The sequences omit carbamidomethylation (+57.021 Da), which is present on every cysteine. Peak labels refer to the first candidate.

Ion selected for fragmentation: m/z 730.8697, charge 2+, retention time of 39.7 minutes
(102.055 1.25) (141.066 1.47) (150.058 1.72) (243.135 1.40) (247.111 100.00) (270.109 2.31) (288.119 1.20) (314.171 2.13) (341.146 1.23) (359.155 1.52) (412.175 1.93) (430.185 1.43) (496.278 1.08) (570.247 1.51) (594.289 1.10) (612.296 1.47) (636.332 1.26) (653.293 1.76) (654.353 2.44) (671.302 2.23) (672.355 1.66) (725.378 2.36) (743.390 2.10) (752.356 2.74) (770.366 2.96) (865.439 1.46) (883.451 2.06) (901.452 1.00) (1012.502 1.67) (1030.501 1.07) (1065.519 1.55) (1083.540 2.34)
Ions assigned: {"247.111": "y2+", "770.366": "b9-H2O+", "1083.540": "b12-H2O+", "270.109": "b3-H2O+", "671.302": "b8-H2O+", "314.171": "internal-LEA", "883.451": "b10-H2O+", "412.175": "b5-H2O+", "150.058": "y1+", "1012.502": "b11-H2O+", "359.155": "b4+", "570.247": "b7-H2O+", "141.066": "b2-H2O+", "430.185": "b5+", "243.135": "internal-LE", "102.055": "imm E", "341.146": "b4-H2O+", "288.119": "b3+", "1030.501": "b11+", "901.452": "b10+"}
Candidates, best first:
  GTEAAGTTVLEAIPM	firm
Modified residues: none
Chemical formula: C62H105N15O23S
Cleavages seen: 7 of 14
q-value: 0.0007
Measured neutral mass: 1459.725 Da
Peptide ends: one end was not made by the enzyme

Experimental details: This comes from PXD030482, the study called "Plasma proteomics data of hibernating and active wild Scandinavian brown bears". The sample was obtained from Ursus arctos arctos. Recorded for this sample: material: blood plasma (EDTA); extract: 50K MWCO filter permeate. Digest: trypsin. Note that the data were acquired on Q Exactive HF with HCD fragmentation.